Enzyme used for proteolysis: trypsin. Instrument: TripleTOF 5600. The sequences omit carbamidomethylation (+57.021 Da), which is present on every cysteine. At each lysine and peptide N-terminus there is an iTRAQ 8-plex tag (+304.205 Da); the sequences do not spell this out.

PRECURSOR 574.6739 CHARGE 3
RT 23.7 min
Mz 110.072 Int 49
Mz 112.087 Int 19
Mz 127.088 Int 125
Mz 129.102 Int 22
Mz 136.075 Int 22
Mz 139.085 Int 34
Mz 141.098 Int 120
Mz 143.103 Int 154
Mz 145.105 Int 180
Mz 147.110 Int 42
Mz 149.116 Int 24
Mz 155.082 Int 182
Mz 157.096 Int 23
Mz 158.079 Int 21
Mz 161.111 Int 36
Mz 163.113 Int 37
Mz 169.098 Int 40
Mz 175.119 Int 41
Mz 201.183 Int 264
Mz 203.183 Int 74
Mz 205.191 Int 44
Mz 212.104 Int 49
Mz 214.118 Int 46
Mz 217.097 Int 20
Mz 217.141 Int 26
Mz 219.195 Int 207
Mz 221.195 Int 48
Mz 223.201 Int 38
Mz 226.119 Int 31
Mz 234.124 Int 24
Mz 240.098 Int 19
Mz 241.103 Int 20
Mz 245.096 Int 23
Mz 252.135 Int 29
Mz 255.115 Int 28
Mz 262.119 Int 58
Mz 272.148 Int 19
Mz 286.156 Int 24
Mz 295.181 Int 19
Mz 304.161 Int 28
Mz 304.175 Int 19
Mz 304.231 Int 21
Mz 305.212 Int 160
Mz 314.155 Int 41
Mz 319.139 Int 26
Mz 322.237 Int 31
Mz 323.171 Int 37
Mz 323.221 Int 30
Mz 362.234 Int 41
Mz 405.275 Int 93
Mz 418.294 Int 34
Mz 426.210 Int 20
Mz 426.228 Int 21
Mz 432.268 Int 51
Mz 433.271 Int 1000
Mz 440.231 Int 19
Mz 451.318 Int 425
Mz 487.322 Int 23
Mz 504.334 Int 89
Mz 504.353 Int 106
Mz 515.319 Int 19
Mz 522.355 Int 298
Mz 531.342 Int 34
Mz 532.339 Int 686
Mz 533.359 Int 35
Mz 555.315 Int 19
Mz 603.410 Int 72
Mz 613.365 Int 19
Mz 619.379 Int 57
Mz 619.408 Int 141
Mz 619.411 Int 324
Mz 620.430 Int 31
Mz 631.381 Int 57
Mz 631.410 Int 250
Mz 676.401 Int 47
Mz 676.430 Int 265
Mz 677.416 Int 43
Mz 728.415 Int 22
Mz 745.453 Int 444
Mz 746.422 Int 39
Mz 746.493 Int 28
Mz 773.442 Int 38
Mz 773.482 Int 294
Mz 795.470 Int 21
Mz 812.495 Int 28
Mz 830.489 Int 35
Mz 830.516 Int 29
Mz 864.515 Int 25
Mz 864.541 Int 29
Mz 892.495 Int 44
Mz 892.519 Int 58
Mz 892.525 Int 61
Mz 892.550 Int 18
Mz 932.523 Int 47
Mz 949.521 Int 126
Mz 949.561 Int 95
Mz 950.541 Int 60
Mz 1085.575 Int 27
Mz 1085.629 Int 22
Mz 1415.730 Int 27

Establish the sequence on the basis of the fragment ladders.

Precursor at m/z 574.6739 and 3+, hence neutral mass 1721.000 Da.

Beginning at water plus a proton (19.018), read the y ions from the C-terminus:
y1 451.318: +432.300 = K(+304.21)
y2 522.355: +71.037 = A
y3 619.408: +97.053 = P
y4 676.430: +57.022 = G
y5 773.482: +97.052 = P
The last y ion falls 948.53 short of MH+, which corresponds to unidentified residues

From a start of one proton (1.007), the b ions read from the N-terminal end:
b1 433.271: +432.264 = Q with the terminal +304.21
b2 532.339: +99.068 = V
b3 631.410: +99.071 = V
b4 745.453: +114.043 = N
b5 892.519: +147.066 = F

The complement of y 773.482 lies 57.01 from b 892.519: G

The sequence assigned to this spectrum is QVVNFGPGPAK, and its computed mass is 1721.009 Da.

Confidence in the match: 99%
Peaks accounted for: int GP-CO at 127.088; int GP at 155.082; int PA at 169.098; int GPG at 212.104; int VN at 214.118; int GPA at 226.119; int NF-CO at 234.124; int PGP at 252.135; int NF at 262.119; cleaved tag at 305.212; int NFG at 319.139; int PGPA at 323.171; a1 at 405.275; b1 at 433.271; y1 at 451.318; y2 at 522.355; b2 at 532.339; a3 at 603.410; y3 at 619.408; b3 at 631.410; y4 at 676.430; b4 at 745.453; y5 at 773.482; b5 at 892.519